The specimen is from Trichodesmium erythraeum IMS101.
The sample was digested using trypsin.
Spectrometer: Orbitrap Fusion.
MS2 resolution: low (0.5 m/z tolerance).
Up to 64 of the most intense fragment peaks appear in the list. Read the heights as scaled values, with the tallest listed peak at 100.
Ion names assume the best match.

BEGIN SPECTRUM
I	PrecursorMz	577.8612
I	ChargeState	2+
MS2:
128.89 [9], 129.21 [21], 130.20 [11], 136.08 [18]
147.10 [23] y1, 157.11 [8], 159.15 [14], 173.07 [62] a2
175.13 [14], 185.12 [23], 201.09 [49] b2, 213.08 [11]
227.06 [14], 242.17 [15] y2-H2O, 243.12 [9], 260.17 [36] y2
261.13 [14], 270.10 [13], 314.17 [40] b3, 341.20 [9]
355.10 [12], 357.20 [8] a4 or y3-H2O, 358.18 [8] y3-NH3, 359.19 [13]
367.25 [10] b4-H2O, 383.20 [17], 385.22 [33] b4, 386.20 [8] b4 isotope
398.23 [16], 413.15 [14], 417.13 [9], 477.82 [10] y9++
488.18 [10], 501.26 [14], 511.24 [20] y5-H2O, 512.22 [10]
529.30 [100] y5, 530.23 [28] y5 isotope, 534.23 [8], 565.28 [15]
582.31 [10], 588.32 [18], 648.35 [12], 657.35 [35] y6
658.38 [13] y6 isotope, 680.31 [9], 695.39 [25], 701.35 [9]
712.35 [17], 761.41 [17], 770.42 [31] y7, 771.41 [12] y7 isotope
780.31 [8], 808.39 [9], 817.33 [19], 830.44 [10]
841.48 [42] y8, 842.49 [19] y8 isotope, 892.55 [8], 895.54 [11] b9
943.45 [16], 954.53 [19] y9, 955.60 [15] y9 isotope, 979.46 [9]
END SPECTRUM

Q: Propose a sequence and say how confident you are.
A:
1. SLLAIKPGDIK (very high, 99%)

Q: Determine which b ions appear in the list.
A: b2, b3, b4 and b9.